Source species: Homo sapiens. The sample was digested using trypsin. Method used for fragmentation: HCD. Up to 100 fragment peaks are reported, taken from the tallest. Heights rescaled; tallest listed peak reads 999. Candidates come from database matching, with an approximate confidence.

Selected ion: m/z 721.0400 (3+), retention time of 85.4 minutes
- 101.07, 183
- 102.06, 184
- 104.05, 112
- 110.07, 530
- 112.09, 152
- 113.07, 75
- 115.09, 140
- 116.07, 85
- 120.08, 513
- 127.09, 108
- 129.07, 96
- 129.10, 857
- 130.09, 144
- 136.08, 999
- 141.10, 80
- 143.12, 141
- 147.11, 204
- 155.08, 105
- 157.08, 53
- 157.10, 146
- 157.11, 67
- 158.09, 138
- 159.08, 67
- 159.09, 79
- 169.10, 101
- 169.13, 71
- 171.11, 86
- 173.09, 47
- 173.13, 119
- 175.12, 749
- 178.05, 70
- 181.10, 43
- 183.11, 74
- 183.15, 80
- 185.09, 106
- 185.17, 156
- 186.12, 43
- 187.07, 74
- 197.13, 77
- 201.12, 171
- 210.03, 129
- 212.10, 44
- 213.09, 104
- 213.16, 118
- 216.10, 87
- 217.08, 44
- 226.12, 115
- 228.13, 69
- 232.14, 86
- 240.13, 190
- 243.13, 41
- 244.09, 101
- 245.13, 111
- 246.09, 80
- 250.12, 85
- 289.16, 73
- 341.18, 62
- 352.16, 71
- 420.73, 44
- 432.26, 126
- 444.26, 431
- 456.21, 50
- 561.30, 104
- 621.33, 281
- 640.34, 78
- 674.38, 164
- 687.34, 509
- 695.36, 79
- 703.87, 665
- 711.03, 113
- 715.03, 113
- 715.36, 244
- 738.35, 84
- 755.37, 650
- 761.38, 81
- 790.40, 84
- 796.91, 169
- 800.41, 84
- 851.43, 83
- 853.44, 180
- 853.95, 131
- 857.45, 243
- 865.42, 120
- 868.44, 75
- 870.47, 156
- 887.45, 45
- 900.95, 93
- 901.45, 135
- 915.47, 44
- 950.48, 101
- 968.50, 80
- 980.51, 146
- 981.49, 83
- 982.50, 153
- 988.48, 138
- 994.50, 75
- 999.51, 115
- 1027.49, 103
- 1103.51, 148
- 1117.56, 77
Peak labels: y1 175.12, y4 432.26, y5 561.30, y6 674.38, y8^2 444.26, y12^2 703.87, y13^2 761.38, y14^2 796.91, y15^2 853.44, y16^3 621.33, b2 185.09, b6 640.34, b7 755.37, b9 982.50, b15^2 865.42, b16^2 900.95, b17^2 950.48, y1-18 157.11, y1-17 158.09, y2-17 245.13, y8-17 870.47, y9-17 999.51, y12-17^2 695.36, b7-17 738.35, b8-17 851.43, a2 157.10, parent-18^3 715.03, parent-17^3 715.36, internal AV-28 143.12, internal AD-28 159.08, internal AV 171.11, internal AD 187.07, internal PD 213.09, internal IN 228.13, internal LE 243.13, Imm-E 102.06, Imm-R-17 112.09, Imm-Y 136.08, b16^2 iso1 901.45
ID: SPDRLADINYEGRLEAVSR
Match probability: 99%
Precursor mass error: +2.7 ppm | Matched intensity: 49% | Cleavages seen: 14 of 18 | Protein's organism: Homo sapiens